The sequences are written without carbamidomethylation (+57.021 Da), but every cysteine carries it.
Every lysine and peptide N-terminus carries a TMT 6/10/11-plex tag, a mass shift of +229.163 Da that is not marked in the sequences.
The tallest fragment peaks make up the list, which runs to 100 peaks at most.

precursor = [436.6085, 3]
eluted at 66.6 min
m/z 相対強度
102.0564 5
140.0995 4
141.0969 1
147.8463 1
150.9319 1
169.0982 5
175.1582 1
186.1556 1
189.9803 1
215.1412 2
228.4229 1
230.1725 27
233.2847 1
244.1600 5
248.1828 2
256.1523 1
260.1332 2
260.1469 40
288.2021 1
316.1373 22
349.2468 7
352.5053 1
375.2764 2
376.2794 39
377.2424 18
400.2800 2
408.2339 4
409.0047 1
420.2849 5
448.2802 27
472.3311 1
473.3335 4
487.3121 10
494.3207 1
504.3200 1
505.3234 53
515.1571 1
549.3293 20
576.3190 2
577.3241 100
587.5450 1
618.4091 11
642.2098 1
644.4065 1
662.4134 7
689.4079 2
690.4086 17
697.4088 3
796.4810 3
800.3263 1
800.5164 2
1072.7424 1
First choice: FAEIIEK - confident, 99%
Mass error: +10.3 ppm
Share of listed intensity explained: 73%
Protein: Cytosol aminopeptidase (Lap3, Q9CPY7)
Measured neutral mass: 1306.804 Da
Order not shown by the fragments: none
Ion assignments: b3 577.3241, y2 505.3234, y1 376.2794, b2 448.2802, whole tag 230.1725, a3 549.3293, b1 377.2424, b4 690.4086, y3 618.4091, y2-H2O 487.3121, a1 349.2468, a4 662.4134, a2 420.2849, imm. E 102.0564, y2-H2O²⁺ 244.1600

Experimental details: Recorded for this sample: organism: Mus musculus; material: skin; treatment: vehicle (propylene glycol, ethanol, water); time: 1 week; fraction: 4. Digest: trypsin. Which instrument and fragmentation? Q Exactive and HCD.